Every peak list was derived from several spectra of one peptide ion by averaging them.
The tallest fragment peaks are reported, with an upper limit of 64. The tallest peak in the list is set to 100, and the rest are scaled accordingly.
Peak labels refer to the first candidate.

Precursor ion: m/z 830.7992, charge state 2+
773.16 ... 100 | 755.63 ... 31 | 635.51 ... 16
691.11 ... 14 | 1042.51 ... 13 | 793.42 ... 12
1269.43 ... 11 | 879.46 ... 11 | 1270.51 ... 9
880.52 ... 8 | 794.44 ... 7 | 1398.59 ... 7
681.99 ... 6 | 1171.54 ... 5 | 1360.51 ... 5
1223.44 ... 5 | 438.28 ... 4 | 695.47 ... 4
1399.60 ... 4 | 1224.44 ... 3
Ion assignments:
| m/z | ion |
|---|---|
| 1223.44 | y9 |
| 1360.51 | y10 |
| 438.28 | b3 |
| 695.47 | b5 |
| 1269.43 | b9 |
| 635.51 | b9++ |
| 1398.59 | b10 |
| 793.42 | b6-NH3 |
| 879.46 | b7-H3PO4 |
| 1042.51 | b8-H3PO4 |
| 1171.54 | b9-H3PO4 |
| 794.44 | b6-NH3 iso1 |
| 880.52 | b7-H3PO4 iso1 |
| 1224.44 | y9 iso1 |
| 1270.51 | b9 iso1 |
| 1399.60 | b10 iso1 |
Rank 1: NWHRTDS[Phospho]YEEED (favoured, 65%); else NWHRT[Phospho]DSYEEED (outside chance, 25%); else NWHRTDSY[Phospho]EEED (outside chance, 5%)
Localization is not certain.

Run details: This sample is of Plasmodium falciparum origin. Fragmentation was carried out by CID. Fragment tolerance: 0.5 m/z.